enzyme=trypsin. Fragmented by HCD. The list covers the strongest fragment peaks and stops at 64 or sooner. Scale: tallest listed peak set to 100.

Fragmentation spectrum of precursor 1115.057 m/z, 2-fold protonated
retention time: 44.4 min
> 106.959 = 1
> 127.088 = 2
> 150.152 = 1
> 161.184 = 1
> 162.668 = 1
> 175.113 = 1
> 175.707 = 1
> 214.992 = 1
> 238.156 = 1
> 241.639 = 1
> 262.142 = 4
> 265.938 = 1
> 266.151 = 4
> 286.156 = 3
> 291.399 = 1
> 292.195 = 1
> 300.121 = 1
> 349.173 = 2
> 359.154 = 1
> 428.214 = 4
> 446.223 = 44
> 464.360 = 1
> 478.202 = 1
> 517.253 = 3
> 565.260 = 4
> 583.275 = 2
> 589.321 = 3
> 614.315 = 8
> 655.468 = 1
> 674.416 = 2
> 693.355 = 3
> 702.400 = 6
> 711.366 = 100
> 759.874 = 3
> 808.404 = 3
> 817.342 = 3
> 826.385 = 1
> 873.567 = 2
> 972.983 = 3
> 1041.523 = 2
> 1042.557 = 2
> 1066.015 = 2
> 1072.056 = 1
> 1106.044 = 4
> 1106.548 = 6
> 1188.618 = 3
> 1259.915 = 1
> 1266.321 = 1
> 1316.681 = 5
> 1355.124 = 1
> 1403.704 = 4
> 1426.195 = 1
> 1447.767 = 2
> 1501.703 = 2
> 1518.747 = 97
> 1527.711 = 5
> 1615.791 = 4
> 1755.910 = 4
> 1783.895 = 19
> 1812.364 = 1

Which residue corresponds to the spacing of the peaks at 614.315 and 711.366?
It works out to 97.051, which fits proline (P) (residue mass 97.053).

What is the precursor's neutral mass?
(m/z − 1.00728) × 2 = 2228.099 Da.

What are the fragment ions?
y(2) +DK at 262.142, y(3) +S at 349.173, y(4) +P at 446.223, y(5) +A at 517.253, y(6) +P at 614.315, y(7) +P at 711.366, y(8) +D at 826.385, y(14) at 1527.711, b(2) +VW at 286.156, b(4) +FR at 589.321, b(5) +I at 702.400, b(9) at 1188.618, b(10) +Q at 1316.681, b(11) +S at 1403.704, b(12) +D at 1518.747, b(12)²⁺ at 759.874, b(13) +P at 1615.791, b(13)²⁺ at 808.404, b(15) +PA at 1783.895, y(4)-H2O at 428.214, y(7)-H2O at 693.355, b(12)-NH3 at 1501.703, a(5) at 674.416, p-H2O²⁺ at 1106.044, p-NH3²⁺ at 1106.548, int(PPA) at 266.151, int(SDP) at 300.121, int(PPAPSD) at 565.260

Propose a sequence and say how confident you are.
VWFRIPNQFQSDPPAPSDK, confident

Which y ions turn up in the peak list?
y2, y3, y4, y5, y6, y7, y8 and y14.